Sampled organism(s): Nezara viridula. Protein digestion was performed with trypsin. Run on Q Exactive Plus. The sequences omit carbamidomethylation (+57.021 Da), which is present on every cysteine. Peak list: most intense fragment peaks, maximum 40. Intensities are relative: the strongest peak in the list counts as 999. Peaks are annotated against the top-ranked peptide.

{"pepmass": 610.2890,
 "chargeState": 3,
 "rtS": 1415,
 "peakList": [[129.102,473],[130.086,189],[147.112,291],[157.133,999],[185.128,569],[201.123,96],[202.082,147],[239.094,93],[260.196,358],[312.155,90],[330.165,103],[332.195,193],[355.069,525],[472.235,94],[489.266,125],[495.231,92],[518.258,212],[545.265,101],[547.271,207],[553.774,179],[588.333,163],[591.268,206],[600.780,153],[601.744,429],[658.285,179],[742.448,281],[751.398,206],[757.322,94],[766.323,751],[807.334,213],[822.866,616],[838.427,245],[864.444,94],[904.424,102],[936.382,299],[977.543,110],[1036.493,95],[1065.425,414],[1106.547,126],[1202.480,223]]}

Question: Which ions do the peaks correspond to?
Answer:
a2	157.133
b2	185.128
internal-IS	201.123
internal-ISE-H2O	312.155
internal-ISE	330.165
y5	591.268
y10++	601.744
y11++	658.285
y13-H2O++	757.322
y13++	766.323
y7	807.334
y14++	822.866
y8	936.382
y9	1065.425
y10	1202.480

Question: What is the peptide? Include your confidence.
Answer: ALISEIHEESEGCQAR (confidence 0.99)

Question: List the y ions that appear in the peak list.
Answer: y5, y7, y8, y9, y10, y11, y13 and y14.